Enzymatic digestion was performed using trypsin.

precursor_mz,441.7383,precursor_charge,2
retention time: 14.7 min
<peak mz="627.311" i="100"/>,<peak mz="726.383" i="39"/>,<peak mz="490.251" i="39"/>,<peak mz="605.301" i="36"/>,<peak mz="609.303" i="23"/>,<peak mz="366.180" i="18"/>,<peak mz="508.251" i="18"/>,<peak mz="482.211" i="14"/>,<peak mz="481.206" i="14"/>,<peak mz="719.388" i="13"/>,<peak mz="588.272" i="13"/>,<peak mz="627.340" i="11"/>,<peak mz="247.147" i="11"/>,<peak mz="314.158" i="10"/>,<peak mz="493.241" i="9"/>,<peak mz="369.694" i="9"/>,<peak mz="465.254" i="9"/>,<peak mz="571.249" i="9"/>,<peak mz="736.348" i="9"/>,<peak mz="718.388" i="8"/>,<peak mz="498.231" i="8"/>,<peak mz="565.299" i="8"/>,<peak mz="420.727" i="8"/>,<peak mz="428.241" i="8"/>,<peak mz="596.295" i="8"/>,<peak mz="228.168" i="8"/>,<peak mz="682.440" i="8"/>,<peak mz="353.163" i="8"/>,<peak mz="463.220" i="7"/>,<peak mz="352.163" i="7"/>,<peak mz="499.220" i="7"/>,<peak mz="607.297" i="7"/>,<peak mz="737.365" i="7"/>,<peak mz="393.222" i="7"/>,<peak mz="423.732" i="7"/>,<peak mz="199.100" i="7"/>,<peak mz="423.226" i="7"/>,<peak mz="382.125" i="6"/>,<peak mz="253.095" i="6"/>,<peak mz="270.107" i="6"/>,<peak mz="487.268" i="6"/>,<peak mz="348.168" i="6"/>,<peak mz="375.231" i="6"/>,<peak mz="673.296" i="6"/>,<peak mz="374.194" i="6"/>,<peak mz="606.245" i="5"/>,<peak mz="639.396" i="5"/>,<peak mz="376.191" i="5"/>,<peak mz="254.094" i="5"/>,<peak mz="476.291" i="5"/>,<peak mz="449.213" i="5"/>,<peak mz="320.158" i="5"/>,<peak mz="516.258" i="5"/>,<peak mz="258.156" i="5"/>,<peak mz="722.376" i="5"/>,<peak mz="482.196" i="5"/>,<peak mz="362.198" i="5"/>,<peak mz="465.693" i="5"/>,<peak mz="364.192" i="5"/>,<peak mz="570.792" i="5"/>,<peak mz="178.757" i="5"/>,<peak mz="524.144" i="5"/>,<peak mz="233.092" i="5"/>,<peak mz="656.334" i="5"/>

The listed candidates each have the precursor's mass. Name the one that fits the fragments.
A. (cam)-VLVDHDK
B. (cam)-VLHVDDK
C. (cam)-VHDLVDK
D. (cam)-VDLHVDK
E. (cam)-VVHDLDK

E - (cam)-VVHDLDK. Series b and y, matched ions: 2 for A, 2 for B, 2 for C, 2 for D and 8 for E.

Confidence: 85%
Assigned peaks: 375.231 [y(3)]; 490.251 [y(4)]; 627.311 [y(5)]; 314.158 [y(5)++]; 726.383 [y(6)]; 393.222 [b(3)]; 508.251 [b(4)]; 736.348 [b(6)]; 609.303 [y(5)-H2O]; 228.168 [a(2)]; 352.163 [internal VHD]; 366.180 [internal HDL]; 481.206 [internal HDLD]